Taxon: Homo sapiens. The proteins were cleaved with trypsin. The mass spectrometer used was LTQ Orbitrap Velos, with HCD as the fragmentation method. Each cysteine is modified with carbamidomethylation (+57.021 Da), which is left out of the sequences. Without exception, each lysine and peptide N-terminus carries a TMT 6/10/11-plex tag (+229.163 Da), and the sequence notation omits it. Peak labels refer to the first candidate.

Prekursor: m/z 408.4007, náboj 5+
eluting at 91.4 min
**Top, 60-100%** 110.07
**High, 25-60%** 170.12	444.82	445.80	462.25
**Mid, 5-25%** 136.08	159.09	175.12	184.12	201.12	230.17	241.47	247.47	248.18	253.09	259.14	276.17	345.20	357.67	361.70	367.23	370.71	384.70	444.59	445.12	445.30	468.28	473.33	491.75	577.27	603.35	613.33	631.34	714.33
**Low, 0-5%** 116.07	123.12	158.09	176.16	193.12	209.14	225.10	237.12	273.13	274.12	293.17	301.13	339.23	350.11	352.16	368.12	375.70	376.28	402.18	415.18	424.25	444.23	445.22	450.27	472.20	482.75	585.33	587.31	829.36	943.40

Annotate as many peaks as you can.
y1 +R (175.12), y2 +T (276.17), y3 +W (462.25), y4 +D (577.27), y5 +H (714.33), y5(2+) (357.67), y6 +D (829.36), y6(2+) (415.18), y7 +N (943.40), y7(2+) (472.20), b1 +H (367.23), b1(2+) (184.12), b2 +T (468.28), b3 +Y (631.34), b4(2+) +H (384.70), b6(2+) +VD (491.75), y1-17 (158.09), y2-17 (259.14), y3-18 (444.23), y3-17 (445.22), b2-18 (450.27), b3-18 (613.33), b4-18(2+) (375.70), b6-18(2+) (482.75), a1 (339.23), a3 (603.35), internal DH-28 (225.10), internal DH (253.09), internal YH-28 (273.13), internal YH (301.13), internal HVD (352.16), internal DHD (368.12), internal TYH (402.18), imm H (110.07), imm Y (136.08), imm W (159.09), tag ion (230.17)

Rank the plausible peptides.
HTYHVDINDHDWTR - firm, 99%

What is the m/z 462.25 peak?
m/z 462.25 is y3: the last 3 residues (WTR), charge 1+.

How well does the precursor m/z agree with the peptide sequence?
The calculated value is m/z 408.4004, and the resulting error is +0.8 ppm.

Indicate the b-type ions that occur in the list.
b1, b2, b3, b4 and b6.